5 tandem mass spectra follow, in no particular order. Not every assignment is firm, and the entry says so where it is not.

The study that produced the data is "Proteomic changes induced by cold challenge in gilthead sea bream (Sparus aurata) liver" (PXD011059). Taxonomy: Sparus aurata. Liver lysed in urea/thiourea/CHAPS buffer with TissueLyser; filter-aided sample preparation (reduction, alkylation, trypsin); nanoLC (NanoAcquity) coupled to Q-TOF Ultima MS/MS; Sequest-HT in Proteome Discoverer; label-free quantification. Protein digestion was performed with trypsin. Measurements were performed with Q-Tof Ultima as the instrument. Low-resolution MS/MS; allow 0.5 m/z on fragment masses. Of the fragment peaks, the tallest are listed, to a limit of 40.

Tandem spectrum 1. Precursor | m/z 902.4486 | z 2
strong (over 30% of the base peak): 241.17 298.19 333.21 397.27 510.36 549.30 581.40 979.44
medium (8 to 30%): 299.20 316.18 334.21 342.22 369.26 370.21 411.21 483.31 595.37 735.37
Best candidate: [+27.9949]-VLGVLAMIDEGETDWK (confidence 0.90)
Ions assigned: 397.27 -> b4 | 298.19 -> b3 | 510.36 -> b5 | 581.40 -> b6 | 333.21 -> y2 | 241.17 -> b2 | 979.44 -> y8 | 549.30 -> y4 | 735.37 -> y6 | 316.18 -> y2-NH3 | 369.26 -> a4

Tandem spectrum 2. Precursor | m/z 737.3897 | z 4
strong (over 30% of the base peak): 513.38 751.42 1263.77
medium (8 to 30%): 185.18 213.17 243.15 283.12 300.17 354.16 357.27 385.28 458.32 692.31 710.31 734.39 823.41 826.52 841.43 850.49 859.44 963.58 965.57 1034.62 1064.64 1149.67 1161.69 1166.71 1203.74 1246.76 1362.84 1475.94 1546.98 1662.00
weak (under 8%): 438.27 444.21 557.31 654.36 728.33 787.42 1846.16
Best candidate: EGNAN[+0.9840]GTTLLEALDAIVPPSRPTDKPLR (confidence 0.85)
Ions assigned: 513.38 -> y4 | 1263.77 -> y11 | 1246.76 -> y11-NH3 | 965.57 -> y8-NH3 | 1149.67 -> y10-NH3 | 1362.84 -> y12 | 1546.98 -> y14 | 1662.00 -> y15 | 283.12 -> b3-H2O | 826.52 -> y7 | 1475.94 -> y13 | 841.43 -> b9-H2O | 859.44 -> b9 | 385.28 -> y3 | 354.16 -> b4-H2O | 1166.71 -> y10 | 728.33 -> b8-H2O | 1846.16 -> y17

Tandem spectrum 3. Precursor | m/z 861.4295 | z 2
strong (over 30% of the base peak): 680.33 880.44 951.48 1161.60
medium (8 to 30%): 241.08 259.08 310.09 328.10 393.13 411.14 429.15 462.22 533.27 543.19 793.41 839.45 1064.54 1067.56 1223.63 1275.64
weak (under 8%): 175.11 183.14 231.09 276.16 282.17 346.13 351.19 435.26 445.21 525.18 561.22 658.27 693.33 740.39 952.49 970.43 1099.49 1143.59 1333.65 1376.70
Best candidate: [+27.9949]-ETSTNPIASIFAWTR (confidence 0.90)
Ions assigned: 1161.60 -> y10 | 951.48 -> y8 | 880.44 -> y7 | 680.33 -> y5 | 328.10 -> b3-H2O | 259.08 -> b2 | 429.15 -> b4-H2O | 1275.64 -> y11 | 533.27 -> y4 | 1064.54 -> y9 | 793.41 -> y6 | 241.08 -> b2-H2O | 543.19 -> b5-H2O | 462.22 -> y3 | 346.13 -> b3 | 276.16 -> y2 | 658.27 -> b6 | 445.21 -> y3-NH3 | 1376.70 -> y12 | 561.22 -> b5 | 231.09 -> a2 | 952.49 -> y8 isotope | 175.11 -> y1 | 1143.59 -> y10-H2O

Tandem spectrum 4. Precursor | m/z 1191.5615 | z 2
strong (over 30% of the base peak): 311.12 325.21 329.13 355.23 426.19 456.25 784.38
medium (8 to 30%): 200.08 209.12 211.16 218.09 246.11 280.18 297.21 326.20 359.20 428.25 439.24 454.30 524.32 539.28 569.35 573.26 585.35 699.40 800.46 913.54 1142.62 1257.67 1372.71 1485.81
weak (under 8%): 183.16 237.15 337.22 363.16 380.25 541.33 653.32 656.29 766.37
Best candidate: [+27.9949]-DGQPLNMILDDGGDLTNMVHAK (confidence 0.85)
Ions assigned: 311.12 -> b3-H2O | 355.23 -> y3 | 329.13 -> b3 | 784.38 -> b7 | 426.19 -> b4 | 200.08 -> y2-H2O | 454.30 -> y4 | 1142.62 -> y11 | 1485.81 -> y14 | 913.54 -> y8 | 1257.67 -> y12 | 539.28 -> b5 | 1372.71 -> y13 | 699.40 -> y6 | 585.35 -> y5 | 218.09 -> y2 | 800.46 -> y7 | 183.16 -> b2-H2O | 766.37 -> b7-H2O | 653.32 -> b6 | 337.22 -> y3-H2O

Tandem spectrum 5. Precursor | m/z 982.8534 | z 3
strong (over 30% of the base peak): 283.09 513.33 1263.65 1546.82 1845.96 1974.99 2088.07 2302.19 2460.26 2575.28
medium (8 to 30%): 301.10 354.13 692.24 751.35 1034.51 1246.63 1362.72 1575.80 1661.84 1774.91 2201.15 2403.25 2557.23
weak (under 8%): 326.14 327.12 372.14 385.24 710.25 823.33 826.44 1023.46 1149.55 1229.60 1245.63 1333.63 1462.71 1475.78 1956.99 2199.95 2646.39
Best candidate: EGNAN[+0.9840]GTTLLEALDAIVPPSRPTDKPLR (confidence 0.80) / EGNANGTTLLEALDAIVPPSRPTDKPLR isolated at M+1 (confidence 0.10)
A deamidated peptide is hard to tell from a heavier isotope of the unmodified one.
Ions assigned for the first candidate: 513.33 -> y4 | 1546.82 -> y14 | 2088.07 -> y19 | 1263.65 -> y11 | 2575.28 -> y24 | 1974.99 -> y18 | 2302.19 -> y21 | 283.09 -> b3-H2O | 1845.96 -> y17 | 2460.26 -> y23 | 2201.15 -> y20 | 2403.25 -> y22 | 301.10 -> b3 | 1661.84 -> y15 | 1774.91 -> y16 | 1246.63 -> y11-NH3 | 2557.23 -> y24-H2O | 1362.72 -> y12 | 354.13 -> b4-H2O | 692.24 -> b14-H2O++ or b14-NH3++ | 372.14 -> b4 | 2199.95 -> b22-H2O | 2646.39 -> y25 | 1149.55 -> y10-NH3 | 1956.99 -> y18-H2O | 385.24 -> y3 | 826.44 -> y7 | 823.33 -> y15-NH3++ | 1245.63 -> y11-H2O | 1475.78 -> y13